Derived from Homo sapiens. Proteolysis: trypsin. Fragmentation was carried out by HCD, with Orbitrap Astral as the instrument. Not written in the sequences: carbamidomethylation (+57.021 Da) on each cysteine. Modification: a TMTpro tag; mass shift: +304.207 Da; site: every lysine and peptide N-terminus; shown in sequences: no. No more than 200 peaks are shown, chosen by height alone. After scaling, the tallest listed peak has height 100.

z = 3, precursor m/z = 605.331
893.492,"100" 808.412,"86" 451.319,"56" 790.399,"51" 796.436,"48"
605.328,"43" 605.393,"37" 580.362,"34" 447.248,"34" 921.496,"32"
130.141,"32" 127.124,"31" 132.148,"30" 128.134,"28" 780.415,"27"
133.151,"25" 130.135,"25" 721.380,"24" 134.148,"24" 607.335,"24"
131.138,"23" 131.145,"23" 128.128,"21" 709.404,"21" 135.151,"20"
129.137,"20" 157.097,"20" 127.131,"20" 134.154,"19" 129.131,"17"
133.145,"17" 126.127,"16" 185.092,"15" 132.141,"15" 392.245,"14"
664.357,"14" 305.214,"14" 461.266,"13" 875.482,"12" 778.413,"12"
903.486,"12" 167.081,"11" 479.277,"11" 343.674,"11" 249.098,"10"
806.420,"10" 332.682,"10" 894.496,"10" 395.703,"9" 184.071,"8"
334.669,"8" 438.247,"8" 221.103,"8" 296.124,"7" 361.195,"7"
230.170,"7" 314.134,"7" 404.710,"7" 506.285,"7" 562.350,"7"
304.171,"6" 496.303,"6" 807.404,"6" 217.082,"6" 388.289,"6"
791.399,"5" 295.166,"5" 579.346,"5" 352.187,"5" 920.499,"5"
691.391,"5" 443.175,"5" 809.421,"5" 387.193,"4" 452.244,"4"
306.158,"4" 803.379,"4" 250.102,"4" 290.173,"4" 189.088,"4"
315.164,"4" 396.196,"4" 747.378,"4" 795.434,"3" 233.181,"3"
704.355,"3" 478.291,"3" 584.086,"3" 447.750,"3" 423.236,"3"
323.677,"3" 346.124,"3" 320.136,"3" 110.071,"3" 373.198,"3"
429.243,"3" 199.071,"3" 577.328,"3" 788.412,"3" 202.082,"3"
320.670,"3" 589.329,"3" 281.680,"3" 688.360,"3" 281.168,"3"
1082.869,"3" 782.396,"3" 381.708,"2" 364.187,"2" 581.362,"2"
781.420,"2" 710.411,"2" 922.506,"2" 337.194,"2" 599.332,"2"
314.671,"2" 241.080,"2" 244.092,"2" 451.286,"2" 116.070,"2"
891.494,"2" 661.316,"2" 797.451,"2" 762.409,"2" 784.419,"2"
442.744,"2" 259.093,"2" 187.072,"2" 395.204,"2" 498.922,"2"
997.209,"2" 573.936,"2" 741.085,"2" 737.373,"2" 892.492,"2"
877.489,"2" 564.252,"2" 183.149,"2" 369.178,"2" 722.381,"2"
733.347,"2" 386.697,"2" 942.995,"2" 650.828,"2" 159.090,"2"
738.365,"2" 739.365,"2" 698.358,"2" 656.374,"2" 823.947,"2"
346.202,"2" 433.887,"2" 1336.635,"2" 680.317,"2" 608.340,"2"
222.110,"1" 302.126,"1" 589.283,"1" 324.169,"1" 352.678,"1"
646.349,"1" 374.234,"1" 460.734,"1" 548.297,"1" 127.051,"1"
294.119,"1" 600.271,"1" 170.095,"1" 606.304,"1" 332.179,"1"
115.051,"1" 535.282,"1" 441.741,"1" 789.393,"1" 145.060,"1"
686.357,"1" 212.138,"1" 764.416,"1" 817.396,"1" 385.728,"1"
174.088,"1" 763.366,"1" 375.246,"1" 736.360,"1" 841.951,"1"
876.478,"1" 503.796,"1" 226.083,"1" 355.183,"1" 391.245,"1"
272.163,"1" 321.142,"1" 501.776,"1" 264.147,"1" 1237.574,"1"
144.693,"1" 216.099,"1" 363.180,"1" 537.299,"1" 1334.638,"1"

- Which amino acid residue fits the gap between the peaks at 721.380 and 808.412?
  The match is serine (S): gap 87.032, residue mass 87.032.

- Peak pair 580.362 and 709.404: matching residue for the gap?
  Observed difference: 129.042. Matching residue: glutamate (E). Residue mass: 129.043.

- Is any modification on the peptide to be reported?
  The answer is no.

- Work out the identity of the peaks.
  y1 = 451.319, y2 = 580.362, y3 = 709.404, y4 = 796.436, y5 = 893.492, y5^2 = 447.248, b1 = 392.245, b2 = 479.277, b3 = 607.335, b4 = 664.357, b5 = 721.380, b6 = 808.412, b7 = 921.496, y2-18 = 562.350, y2-18^2 = 281.680, y3-18 = 691.391, y3-18^2 = 346.202, y5-18 = 875.482, y5-18^2 = 438.247, b2-18 = 461.266, b3-18 = 589.329, b4-18 = 646.349, b5-17 = 704.355, b6-18 = 790.399, b7-18 = 903.486, a2 = 451.286, a3 = 579.346, a6 = 780.415, prec-18^3 = 599.332, prec^3 = 605.328, internal GG = 115.051, internal GS-18 = 127.051, internal GS = 145.060, internal PS-28 = 157.097, internal PS-18 = 167.081, internal GGS-18 = 184.071, internal PS = 185.092, internal SE-28 = 189.088, internal SE-18 = 199.071, internal GGS = 202.082, internal SQ = 216.099, internal SE = 217.082, internal EE-18 = 241.080, internal EE = 259.093, internal PSE-18 = 296.124, internal PSE = 314.134, internal GGSL = 315.164, internal SEE = 346.124, internal PSEE = 443.175, tag ion = 305.214, reporter ion = 126.127, reporter ion = 127.124, reporter ion = 127.131, reporter ion = 128.128, reporter ion = 128.134, reporter ion = 129.131, reporter ion = 129.137, reporter ion = 130.135, reporter ion = 130.141, reporter ion = 131.138, reporter ion = 131.145, reporter ion = 132.141, reporter ion = 132.148, reporter ion = 133.145, reporter ion = 133.151, reporter ion = 134.148, reporter ion = 134.154, reporter ion = 135.151, y5^2 isotope = 447.750, y2 isotope = 581.362, b3 isotope = 608.340, y3 isotope = 710.411, b5 isotope = 722.381, a6 isotope = 781.420, b6-18 isotope = 791.399, b6 isotope = 809.421, y5-18 isotope = 876.478, y5 isotope = 894.496, b7 isotope = 922.506

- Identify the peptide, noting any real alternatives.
  SSQGGSLPSEEK
Match probability: 0.99

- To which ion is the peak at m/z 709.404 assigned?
  Assignment for m/z 709.404: y3, i.e. the last 3 residues (EEK), charge 1+.